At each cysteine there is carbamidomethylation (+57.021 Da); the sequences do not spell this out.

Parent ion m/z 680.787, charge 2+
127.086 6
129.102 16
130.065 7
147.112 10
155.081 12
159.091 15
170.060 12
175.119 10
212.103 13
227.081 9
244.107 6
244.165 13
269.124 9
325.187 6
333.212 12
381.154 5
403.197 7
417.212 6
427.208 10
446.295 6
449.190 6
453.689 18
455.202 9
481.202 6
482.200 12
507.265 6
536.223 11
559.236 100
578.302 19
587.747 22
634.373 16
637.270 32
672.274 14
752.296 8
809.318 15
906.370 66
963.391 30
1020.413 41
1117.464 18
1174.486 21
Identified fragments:
  175.119 y1 +R
  449.190 y4 +GGC
  536.223 y5 +S
  637.270 y6 +T
  752.296 y7 +D
  809.318 y8 +G
  906.370 y9 +P
  453.689 y9²⁺
  963.391 y10 +G
  482.200 y10²⁺
  1020.413 y11 +G
  1117.464 y12 +P
  559.236 y12²⁺
  1174.486 y13 +G
  587.747 y13²⁺
  244.107 b2 +WG
  455.202 b5 +PGG
  427.208 a5
  672.274 p-NH3²⁺
  127.086 internal-GP-CO
  155.081 internal-GP
  212.103 internal-GPG
  269.124 internal-GPGG
  481.202 internal-PGGPGD
  159.091 imm W
Proposed sequence: WGPGGPGDTSGGCR - very high, 99%
PTMs: only the fixed ones | Theoretical neutral mass: 1359.5626 Da | Bonds covered: 11 of 13 | Taxon: Homo sapiens | Order not shown by the fragments: G11-C13

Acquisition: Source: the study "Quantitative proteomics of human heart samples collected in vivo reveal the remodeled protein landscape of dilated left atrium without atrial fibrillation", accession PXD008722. Species of origin: Homo sapiens. Sample details: material: right atrium biopsy; clinical group: mitral valve regurgitation; fraction: 12. The peptides result from digestion with trypsin. Fragment spectra were generated by HCD and measured on Q Exactive.